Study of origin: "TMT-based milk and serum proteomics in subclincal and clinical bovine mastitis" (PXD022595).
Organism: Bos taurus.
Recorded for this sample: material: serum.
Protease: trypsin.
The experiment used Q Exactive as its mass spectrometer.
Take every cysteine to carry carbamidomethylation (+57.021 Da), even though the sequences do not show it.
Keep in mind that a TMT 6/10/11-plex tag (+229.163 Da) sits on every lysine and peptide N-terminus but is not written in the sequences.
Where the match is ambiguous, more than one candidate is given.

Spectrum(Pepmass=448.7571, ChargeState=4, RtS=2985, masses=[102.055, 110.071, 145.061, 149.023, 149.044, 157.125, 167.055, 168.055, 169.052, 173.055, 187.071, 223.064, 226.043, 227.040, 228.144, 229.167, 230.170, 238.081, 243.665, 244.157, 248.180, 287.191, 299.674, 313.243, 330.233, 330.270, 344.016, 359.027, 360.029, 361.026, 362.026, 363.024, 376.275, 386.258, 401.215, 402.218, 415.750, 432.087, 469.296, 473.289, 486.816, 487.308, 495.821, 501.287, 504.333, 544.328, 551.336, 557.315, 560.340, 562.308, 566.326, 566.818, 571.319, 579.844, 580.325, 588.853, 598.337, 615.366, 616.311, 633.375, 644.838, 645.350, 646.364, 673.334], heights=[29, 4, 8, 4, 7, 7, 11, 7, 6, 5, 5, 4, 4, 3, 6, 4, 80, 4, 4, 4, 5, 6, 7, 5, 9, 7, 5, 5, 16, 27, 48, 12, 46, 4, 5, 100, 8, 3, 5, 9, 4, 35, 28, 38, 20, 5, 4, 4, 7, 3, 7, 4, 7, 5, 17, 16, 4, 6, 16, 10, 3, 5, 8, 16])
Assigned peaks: y1+ +K at 376.275, y2+ +Q at 504.333, y3+ +E at 633.375, y4++ +K at 495.821, y5++ +E at 560.340, y6++ +G at 588.853, y7++ +N(+0.98) at 646.364, b1+ +G at 287.191, b2+ +D at 402.218, b3+ +V at 501.287, b4+ +N(+0.98) at 616.311, b5+ +G at 673.334, b7++ +EK at 580.325, b8++ +E at 644.838, y2-NH3+ at 487.308, y2-NH3++ at 244.157, y3-H2O+ at 615.366, y4-H2O++ at 486.816, y5-H2O++ at 551.336, y6-H2O++ at 579.844, b7-H2O++ at 571.319, a3+ at 473.289, int(N(+0.98)G-CO) at 145.061, int(N(+0.98)G) at 173.055, int(GE) at 187.071, int(GEK) at 544.328, imm E at 102.055, tag ion at 230.170
Possible peptides: {"GDVN(+0.98)GEKEQK": 0.99}
Chemical formula: C68[13C]12H133N16[15N]3O26
Calculated monoisotopic mass: 1790.9983 Da
Precursor mass error: +0.6 ppm
Intensity explained: 66%
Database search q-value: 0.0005